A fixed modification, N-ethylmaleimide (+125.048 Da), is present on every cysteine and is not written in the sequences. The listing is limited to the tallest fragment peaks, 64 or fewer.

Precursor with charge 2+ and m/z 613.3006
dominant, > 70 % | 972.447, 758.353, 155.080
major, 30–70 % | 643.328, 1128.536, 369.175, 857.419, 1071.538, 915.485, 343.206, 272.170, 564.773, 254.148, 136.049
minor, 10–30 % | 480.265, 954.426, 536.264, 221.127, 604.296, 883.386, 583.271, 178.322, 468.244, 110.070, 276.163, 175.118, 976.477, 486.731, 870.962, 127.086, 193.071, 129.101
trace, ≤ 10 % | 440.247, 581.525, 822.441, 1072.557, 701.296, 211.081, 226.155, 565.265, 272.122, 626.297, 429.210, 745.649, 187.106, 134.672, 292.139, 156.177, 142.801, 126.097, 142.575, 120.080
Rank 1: PGVDVDYHAPR (high)
Modifications: none | Formula: C54H80N16O17 | Calculated mass: 1224.5887 Da | Bond coverage: 10 of 10 | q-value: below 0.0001 | Measured neutral mass: 1224.587 Da | Peptide ends: one end was not made by the enzyme | Order taken from the database: none
Assignments:
110.070 H immonium
127.086 a2
155.080 b2
175.118 y1
226.155 a3
254.148 b3
272.122 internal-GVD
272.170 y2
343.206 y3
369.175 b4
429.210 y7++
440.247 a5
468.244 b5
480.265 y4
486.731 y8++
536.264 y9++
564.773 y10++
565.265 b6-H2O
583.271 b6
604.296 precursor-H2O++
626.297 y5-NH3
643.328 y5
758.353 y6
857.419 y7
883.386 b8
954.426 b9
972.447 y8
1128.536 y10

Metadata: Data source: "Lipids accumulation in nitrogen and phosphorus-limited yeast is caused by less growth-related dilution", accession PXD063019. Species in the dataset: Yarrowia lipolytica and Rhodotorula toruloides. Conditions of this sample: strain: IFO0880; material: cells; method: label-free data-dependent acquisition, Orbitrap Fusion Lumos. Cleavage enzyme: trypsin. Fragmentation used: HCD.